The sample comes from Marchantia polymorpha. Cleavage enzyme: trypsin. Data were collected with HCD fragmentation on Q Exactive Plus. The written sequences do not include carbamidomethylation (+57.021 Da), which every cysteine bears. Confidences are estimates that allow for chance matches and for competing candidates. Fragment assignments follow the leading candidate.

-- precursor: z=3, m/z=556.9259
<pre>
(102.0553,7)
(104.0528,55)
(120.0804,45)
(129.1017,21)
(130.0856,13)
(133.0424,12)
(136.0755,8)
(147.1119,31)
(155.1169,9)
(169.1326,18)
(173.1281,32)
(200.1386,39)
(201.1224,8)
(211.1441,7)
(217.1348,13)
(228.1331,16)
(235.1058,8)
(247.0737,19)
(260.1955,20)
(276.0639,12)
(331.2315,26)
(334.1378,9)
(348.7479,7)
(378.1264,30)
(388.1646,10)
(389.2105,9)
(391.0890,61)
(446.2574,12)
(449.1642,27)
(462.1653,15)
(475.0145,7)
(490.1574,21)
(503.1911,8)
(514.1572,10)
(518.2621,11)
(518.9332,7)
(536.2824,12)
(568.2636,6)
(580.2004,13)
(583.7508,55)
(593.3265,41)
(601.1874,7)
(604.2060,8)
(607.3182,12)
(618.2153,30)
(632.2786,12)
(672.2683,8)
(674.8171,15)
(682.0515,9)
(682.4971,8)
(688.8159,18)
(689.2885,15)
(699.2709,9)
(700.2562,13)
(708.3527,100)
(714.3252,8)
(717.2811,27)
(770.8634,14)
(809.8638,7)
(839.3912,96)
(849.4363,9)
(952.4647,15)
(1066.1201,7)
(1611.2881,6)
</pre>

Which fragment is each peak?
147.11: y1 +K
260.20: y2 +L
331.23: y3 +A
446.26: y4 +D
593.33: y5 +F
708.35: y6 +D
839.39: y7 +M
228.13: b2 +NI
388.16: b3 +C
503.19: b4 +D
618.22: b5 +D
717.28: b6 +V
129.10: y1-H2O
130.09: y1-NH3
601.19: b5-NH3
699.27: b6-H2O
700.26: b6-NH3
200.14: a2
689.29: a6
247.07: MD internal
276.06: CD internal
334.14: FDA internal
378.13: DFD internal
391.09: CDD internal
449.16: DFDA internal
490.16: CDDV internal
104.05: immonium M
120.08: immonium F
133.04: immonium C(cam)

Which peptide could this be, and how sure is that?
1. NICDDVLMDFDALK: 99%

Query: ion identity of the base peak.
The ion y6 gives the peak at m/z 708.3527; it corresponds to the last 6 residues (DFDALK), charge 1+.